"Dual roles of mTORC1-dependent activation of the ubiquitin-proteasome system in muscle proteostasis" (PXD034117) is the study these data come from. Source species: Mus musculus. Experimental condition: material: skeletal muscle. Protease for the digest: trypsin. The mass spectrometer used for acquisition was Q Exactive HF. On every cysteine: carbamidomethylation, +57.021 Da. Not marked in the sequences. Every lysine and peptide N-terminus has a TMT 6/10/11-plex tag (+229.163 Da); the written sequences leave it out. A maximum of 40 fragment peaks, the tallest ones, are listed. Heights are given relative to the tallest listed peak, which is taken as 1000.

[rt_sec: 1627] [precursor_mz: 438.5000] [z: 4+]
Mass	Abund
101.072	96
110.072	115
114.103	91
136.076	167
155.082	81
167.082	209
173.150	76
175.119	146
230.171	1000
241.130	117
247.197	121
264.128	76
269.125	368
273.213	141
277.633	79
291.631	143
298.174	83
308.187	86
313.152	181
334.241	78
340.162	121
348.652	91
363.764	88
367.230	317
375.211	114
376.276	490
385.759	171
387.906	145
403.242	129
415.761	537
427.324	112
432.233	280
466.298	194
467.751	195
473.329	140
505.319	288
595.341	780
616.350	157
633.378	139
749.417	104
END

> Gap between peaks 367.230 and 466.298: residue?
The gap is 99.068, which matches valine (V), residue mass 99.068.

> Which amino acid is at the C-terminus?
K (lysine).

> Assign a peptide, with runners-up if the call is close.
HVEPGNAAIQEK
ID confidence: 0.90
Other contenders: none found

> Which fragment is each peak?
y1 376.276; y2 505.319; y3 633.378; b1 367.230; b2 466.298; b3 595.341; b3++ 298.174; b5 749.417; b5++ 375.211; b6++ 432.233; b7++ 467.751; y3-NH3 616.350; y3-H2O++ 308.187; internal PG 155.082; internal PGN 269.125; internal PGNA 340.162; imm. Q 101.072; imm. H 110.072; intact tag 230.171

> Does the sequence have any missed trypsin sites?
Zero.

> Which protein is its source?
Hydroxyacylglutathione hydrolase, mitochondrial (Hagh, Q99KB8), residues 234 to 245.

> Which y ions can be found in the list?
y1, y2 and y3.